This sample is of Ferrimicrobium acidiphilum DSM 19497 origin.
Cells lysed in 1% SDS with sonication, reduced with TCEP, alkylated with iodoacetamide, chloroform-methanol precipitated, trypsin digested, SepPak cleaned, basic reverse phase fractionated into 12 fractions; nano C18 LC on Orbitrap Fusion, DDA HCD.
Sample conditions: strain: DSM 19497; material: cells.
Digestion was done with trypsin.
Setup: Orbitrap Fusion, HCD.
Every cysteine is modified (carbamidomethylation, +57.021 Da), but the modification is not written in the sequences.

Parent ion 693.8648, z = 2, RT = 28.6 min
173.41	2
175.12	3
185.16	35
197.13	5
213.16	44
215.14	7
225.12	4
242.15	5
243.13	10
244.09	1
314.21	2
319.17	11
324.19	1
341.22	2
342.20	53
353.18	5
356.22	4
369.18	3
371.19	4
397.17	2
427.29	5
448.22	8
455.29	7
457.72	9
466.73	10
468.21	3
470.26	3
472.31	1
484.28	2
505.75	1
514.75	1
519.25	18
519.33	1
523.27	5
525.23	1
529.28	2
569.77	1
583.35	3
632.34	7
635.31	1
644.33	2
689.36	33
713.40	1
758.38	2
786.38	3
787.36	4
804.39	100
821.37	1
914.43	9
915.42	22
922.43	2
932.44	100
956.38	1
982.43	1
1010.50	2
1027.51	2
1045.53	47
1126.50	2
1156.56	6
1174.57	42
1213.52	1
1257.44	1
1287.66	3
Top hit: VLEIQN[Deamidated]GIAEGSR
Match probability: 99%
Modifications: deamidation on N6 | Precursor mass error: -0.0 ppm | Share of listed intensity explained: 94% | Cleavages seen: 11 of 12 | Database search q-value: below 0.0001 | From protein: Acetyl-coenzyme A synthetase (acsA3, A0A0D8FSF9) | Organism: Ferrimicrobium acidiphilum | Measured neutral mass: 1385.715 Da
Matched peaks:
ion	m/z
y1	175.12
y3	319.17
y4	448.22
y5	519.25
y6	632.34
y7	689.36
y8	804.39
y9	932.44
y9++	466.73
y10	1045.53
y10++	523.27
y11	1174.57
y12	1287.66
y12++	644.33
b2	213.16
b3	342.20
b4	455.29
b5	583.35
y8-H2O	786.38
y8-NH3	787.36
y9-H2O	914.43
y9-NH3	915.42
y9-H2O++	457.72
y10-H2O	1027.51
y10-NH3++	514.75
y11-H2O	1156.56
b3-H2O	324.19
a2	185.16
a3	314.21
a4	427.29
internal LE-CO	215.14
internal LE-H2O	225.12
internal IQ	242.15
internal LE	243.13
internal QN[Deamidated]	244.09
internal EIQ-H2O	353.18
internal LEI	356.22
internal EIQ	371.19
internal LEIQ	484.28